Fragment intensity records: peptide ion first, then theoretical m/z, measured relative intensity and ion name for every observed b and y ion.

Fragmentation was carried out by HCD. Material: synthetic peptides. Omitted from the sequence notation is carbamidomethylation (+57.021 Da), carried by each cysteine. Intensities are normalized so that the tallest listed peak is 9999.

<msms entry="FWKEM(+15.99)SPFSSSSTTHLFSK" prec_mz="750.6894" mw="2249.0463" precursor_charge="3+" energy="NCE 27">
<mass>147.113 234.145 334.155 381.213 494.297 504.261 591.293 591.293 713.354 756.870 825.360 833.452 894.909 920.484 935.427 958.957 1007.516 1052.478 1094.548 1181.580 1328.648</mass>
<rel>2605 3886 4943 2098 2140 2368 3542 3542 7328 2020 1925 2663 2881 4692 2135 9999 4257 2491 5615 5200 1988</rel>
<annotation>"y1" "y2" "b2" "y3" "y4" "y9^2" "b4" "y11^2" "y13^2" "y14^2" "b6" "y7" "y16^2" "y8" "b16^2" "y17^2" "y9" "b18^2" "y10" "y11" "y12"</annotation>
</msms>

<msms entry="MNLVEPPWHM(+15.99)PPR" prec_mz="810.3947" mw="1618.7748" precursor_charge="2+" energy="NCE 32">
<mass>175.119 246.091 272.172 359.175 369.224 420.203 458.243 468.729 516.260 517.255 587.286 653.319 936.451 1033.504 1104.530 1162.546 1261.615</mass>
<rel>2076 9706 529 8798 2517 641 1449 1937 1028 9999 515 815 1522 9198 335 2500 1120</rel>
<annotation>"y1" "b2" "y2" "b3" "y3" "y6^2" "b4" "y7^2" "y4" "y8^2" "b5" "y5" "y7" "y8" "b9" "y9" "y10"</annotation>
</msms>

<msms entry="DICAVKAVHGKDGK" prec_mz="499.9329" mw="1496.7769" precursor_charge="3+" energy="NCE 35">
<mass>147.113 204.134 229.118 252.642 319.161 321.172 370.706 379.697 389.149 406.225 447.256 460.186 470.272 497.761 504.278 519.806 526.271 555.325 559.254 590.319 635.340 641.337 647.832 676.343 691.882 740.405 758.387 811.442 857.455 939.537 1038.605</mass>
<rel>1027 3701 1847 45 1316 1065 143 41 869 425 425 579 1898 106 2644 1686 54 3232 259 384 9999 2265 563 73 60 958 377 1786 207 974 323</rel>
<annotation>"y1" "y2" "b2" "y5^2" "y3" "y6^2" "y7^2" "b7^2" "b3" "y8^2" "y4" "b4" "y9^2" "b9^2" "y5" "y10^2" "b10^2" "y11^2" "b5" "b11^2" "y12^2" "y6" "b12^2" "b13^2" "y13^2" "y7" "b7" "y8" "b8" "y9" "y10"</annotation>
</msms>

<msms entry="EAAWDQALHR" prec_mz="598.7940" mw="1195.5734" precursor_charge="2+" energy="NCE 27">
<mass>175.119 201.087 272.124 312.178 312.682 370.196 425.262 458.203 463.236 496.299 498.754 534.273 573.230 624.358 701.289 739.385 772.326 885.410 925.464 996.501 1022.469 1067.538</mass>
<rel>3283 3584 3379 4326 318 592 2546 734 5556 3217 9794 2842 729 5229 253 9999 442 271 5229 2678 663 116</rel>
<annotation>"y1" "b2" "b3" "y2" "y5^2" "y6^2" "y3" "b4" "y7^2" "y4" "y8^2" "y9^2" "b5" "y5" "b6" "y6" "b7" "b8" "y7" "y8" "b9" "y9"</annotation>
</msms>

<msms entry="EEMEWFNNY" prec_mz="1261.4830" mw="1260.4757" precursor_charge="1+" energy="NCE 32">
<mass>259.092 296.124 390.133 410.167 519.176 705.255 852.323</mass>
<rel>9999 4011 8075 1753 6782 3820 3159</rel>
<annotation>"b2" "y2" "b3" "y3" "b4" "b5" "b6"</annotation>
</msms>

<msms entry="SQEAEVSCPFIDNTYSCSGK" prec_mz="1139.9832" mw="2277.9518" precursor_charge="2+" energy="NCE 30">
<mass>147.113 204.134 216.098 291.166 345.140 416.178 451.197 538.229 545.220 644.289 694.811 701.292 731.321 774.827 802.340 891.351 916.383 1031.410 1144.494 1291.562 1388.615 1548.646 1635.678 1734.746 1863.789</mass>
<rel>338 522 3964 862 3974 2420 1150 3029 3510 1518 579 1904 581 387 1650 481 2619 3564 1837 582 9999 2976 4841 1660 484</rel>
<annotation>"y1" "y2" "b2" "y3" "b3" "b4" "y4" "y5" "b5" "b6" "y12^2" "y6" "b7" "y13^2" "y7" "b8" "y8" "y9" "y10" "y11" "y12" "y13" "y14" "y15" "y16"</annotation>
</msms>

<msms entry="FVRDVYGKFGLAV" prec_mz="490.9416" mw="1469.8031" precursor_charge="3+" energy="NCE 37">
<mass>118.086 189.123 202.126 247.144 259.640 309.174 403.245 483.264 506.297 518.272 556.798 585.309 612.840 617.341 634.392 641.851 662.375 677.369 691.414 780.404 837.425 965.520 1169.610</mass>
<rel>9999 3764 158 621 1992 81 1106 337 210 7646 436 2384 339 4411 255 304 140 99 1127 2380 2807 1857 117</rel>
<annotation>"y1" "y2" "b3^2" "b2" "b4^2" "b5^2" "b3" "b8^2" "y5" "b4" "b9^2" "b10^2" "y11^2" "b5" "y6" "b11^2" "y12^2" "b12^2" "y7" "b6" "b7" "b8" "b10"</annotation>
</msms>

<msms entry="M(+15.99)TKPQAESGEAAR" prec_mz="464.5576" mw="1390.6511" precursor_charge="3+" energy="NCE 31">
<mass>175.119 246.156 249.090 252.132 295.648 301.652 317.193 337.171 360.170 377.185 401.692 445.208 446.236 503.257 508.244 572.291 590.289 602.297 622.815 673.334 719.332 790.369 802.376 918.428 1015.480</mass>
<rel>1413 732 432 294 788 220 3552 783 175 180 154 217 1947 4917 2450 1897 9999 742 414 1101 2549 1522 460 189 784</rel>
<annotation>"y1" "y2" "b2" "y5^2" "y6^2" "b5^2" "y3" "b6^2" "y7^2" "b3" "b7^2" "b8^2" "y4" "y5" "y10^2" "y11^2" "y6" "b5" "y12^2" "b6" "y7" "y8" "b7" "y9" "y10"</annotation>
</msms>

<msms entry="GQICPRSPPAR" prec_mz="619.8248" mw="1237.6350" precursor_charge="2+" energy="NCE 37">
<mass>175.119 186.087 299.171 343.209 390.727 440.262 459.202 470.743 527.285 527.294 591.314 712.356 780.448 799.388 1064.531</mass>
<rel>6445 9999 2849 438 1354 2976 211 758 3220 3220 142 928 442 1198 1565</rel>
<annotation>"y1" "b2" "b3" "y3" "y7^2" "y4" "b4" "y8^2" "y9^2" "y5" "y10^2" "b6" "y7" "b7" "b10"</annotation>
</msms>

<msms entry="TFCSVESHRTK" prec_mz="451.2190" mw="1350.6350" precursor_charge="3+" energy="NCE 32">
<mass>147.113 248.160 249.123 271.164 314.680 379.201 404.262 409.154 428.735 472.251 541.320 552.267 603.272 625.801 628.353 757.395 856.464 943.496 1103.526</mass>
<rel>309 524 1254 269 740 610 1023 126 1033 3474 1406 9999 50 2035 3383 3921 1626 1450 54</rel>
<annotation>"y1" "y2" "b2" "y4^2" "y5^2" "y6^2" "y3" "b3" "y7^2" "y8^2" "y4" "y9^2" "b10^2" "y10^2" "y5" "y6" "y7" "y8" "y9"</annotation>
</msms>

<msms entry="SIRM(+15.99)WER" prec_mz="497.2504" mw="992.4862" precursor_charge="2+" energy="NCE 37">
<mass>175.119 201.123 304.162 357.224 410.195 490.241 504.260 637.276 690.339 819.382</mass>
<rel>9999 2147 705 2164 80 2610 295 442 431 353</rel>
<annotation>"y1" "b2" "y2" "b3" "b6^2" "y3" "b4" "y4" "b5" "b6"</annotation>
</msms>

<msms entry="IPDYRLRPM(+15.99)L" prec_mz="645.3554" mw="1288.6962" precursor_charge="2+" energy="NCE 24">
<mass>211.144 376.190 482.773 540.287 579.808 588.813 914.521</mass>
<rel>156 496 9999 1838 236 4445 248</rel>
<annotation>"b2" "y3" "y7^2" "y8^2" "b9^2" "y9^2" "b7"</annotation>
</msms>

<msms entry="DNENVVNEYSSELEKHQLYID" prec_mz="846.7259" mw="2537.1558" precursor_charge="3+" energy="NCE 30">
<mass>134.045 230.077 247.129 359.120 410.192 473.163 572.231 651.335 671.299 731.365 788.394 812.896 877.418 916.489 934.439 983.973 1033.507 1045.531 1090.529 1146.524 1155.050 1158.615 1374.690 1461.722 1624.785</mass>
<rel>526 9999 2285 4143 1028 3674 4050 558 376 896 2005 1754 1181 1963 4543 6186 1457 1100 1244 578 1001 1009 1096 1678 557</rel>
<annotation>"y1" "b2" "y2" "b3" "y3" "b4" "b5" "y5" "b6" "y12^2" "y6" "y13^2" "y14^2" "y7" "y15^2" "y16^2" "y17^2" "y8" "y18^2" "b19^2" "y19^2" "y9" "y11" "y12" "y13"</annotation>
</msms>

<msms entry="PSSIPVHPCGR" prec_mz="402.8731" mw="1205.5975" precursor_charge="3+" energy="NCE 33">
<mass>175.119 185.092 245.116 272.124 313.645 363.179 385.208 392.171 411.706 468.248 482.261 489.224 555.280 581.329 626.283 725.351 822.404</mass>
<rel>1219 992 1039 665 4023 517 1616 908 5580 715 704 9999 377 391 2771 915 6489</rel>
<annotation>"y1" "b2" "y4^2" "b3" "y5^2" "y6^2" "b4" "y3" "y7^2" "y8^2" "b5" "y4" "y10^2" "b6" "y5" "y6" "y7"</annotation>
</msms>